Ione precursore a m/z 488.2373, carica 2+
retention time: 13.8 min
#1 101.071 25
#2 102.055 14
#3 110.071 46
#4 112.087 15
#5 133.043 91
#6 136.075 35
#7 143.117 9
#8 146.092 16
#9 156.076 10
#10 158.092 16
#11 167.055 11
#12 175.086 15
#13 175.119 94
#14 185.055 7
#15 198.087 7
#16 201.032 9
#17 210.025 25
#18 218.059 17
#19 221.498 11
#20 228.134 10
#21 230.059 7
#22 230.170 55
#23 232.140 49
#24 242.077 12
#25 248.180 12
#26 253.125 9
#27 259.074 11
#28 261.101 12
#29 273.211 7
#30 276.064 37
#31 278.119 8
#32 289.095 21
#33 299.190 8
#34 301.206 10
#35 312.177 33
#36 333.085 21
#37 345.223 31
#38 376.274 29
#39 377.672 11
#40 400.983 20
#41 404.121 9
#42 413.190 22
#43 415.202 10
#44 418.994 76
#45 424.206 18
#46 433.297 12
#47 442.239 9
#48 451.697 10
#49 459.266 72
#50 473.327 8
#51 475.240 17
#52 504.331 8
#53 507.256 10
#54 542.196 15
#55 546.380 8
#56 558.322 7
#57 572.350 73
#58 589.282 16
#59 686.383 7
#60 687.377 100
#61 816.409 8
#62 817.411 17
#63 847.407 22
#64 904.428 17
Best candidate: AGC[Carbamidomethyl]DLNLGR [99%]
Molecular formula: C38H66N14O14S
Calculated mass: 974.4604 Da
Share of listed intensity explained: 48%
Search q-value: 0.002
Species: Oceanidesulfovibrio marinus
Ion assignments:
101.07  a2
112.09  immonium R-NH3
133.04  immonium C(cam)
158.09  y1-NH3
175.12  y1
232.14  y2
261.10  a3
289.10  b3
333.09  GC[Carbamidomethyl]D internal
345.22  y3
404.12  b4
415.20  y7-H2O²⁺
424.21  y7²⁺
442.24  y4-NH3
459.27  y4
572.35  y5
687.38  y6
847.41  y7
904.43  y8

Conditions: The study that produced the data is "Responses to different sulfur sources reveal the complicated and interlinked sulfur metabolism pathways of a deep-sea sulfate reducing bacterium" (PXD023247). The sample was sourced from Oceanidesulfovibrio marinus. Recorded for this sample: run type: fraction series; strain: CS1; material: cells. Digest: trypsin. Spectra were recorded on Q Exactive Plus using HCD fragmentation.